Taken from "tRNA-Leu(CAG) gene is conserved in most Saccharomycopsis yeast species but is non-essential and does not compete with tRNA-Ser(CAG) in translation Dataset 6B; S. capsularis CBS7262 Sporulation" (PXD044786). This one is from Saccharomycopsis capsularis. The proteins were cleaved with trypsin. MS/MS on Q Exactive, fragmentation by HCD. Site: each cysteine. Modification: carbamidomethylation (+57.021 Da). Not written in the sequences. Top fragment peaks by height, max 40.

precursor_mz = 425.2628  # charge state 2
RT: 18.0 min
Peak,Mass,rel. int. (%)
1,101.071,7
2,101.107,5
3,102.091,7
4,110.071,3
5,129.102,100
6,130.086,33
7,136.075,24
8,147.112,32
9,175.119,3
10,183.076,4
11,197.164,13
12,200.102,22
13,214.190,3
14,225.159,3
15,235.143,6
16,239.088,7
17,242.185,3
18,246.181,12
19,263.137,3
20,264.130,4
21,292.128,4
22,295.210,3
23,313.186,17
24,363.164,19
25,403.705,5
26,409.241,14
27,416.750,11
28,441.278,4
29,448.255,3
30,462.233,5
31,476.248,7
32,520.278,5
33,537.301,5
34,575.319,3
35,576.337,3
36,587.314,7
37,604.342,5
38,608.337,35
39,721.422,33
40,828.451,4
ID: KLAQYVK (99%)
PTMs: none
Molecular formula: C40H68N10O10
Theoretical neutral mass: 848.5120 Da
Precursor error: -1.1 ppm
Explained intensity: 88%
Cleavages seen: 6 of 6
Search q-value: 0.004
Order taken from the database: none
Fragment annotation:
- y(1)-H2O, 129.10
- y(5), 608.34
- y(6), 721.42
- y(1)-NH3, 130.09
- y(1), 147.11
- immonium Y, 136.08
- int(AQ), 200.10
- int(AQY), 363.16
- int(LAQ), 313.19
- y(3), 409.24
- y(2), 246.18
- precursor-NH3^2, 416.75
- immonium Q, 101.07
- b(5)-NH3, 587.31
- int(LAQY), 476.25
- int(YV-CO), 235.14
- y(4)-NH3, 520.28
- a(1), 101.11
- b(5), 604.34
- y(4), 537.30
- int(AQYV), 462.23
- b(4), 441.28
- int(QY), 292.13
- a(2), 214.19
- b(2), 242.19
- b(3)-H2O, 295.21
- int(YV), 263.14
- b(2)-NH3, 225.16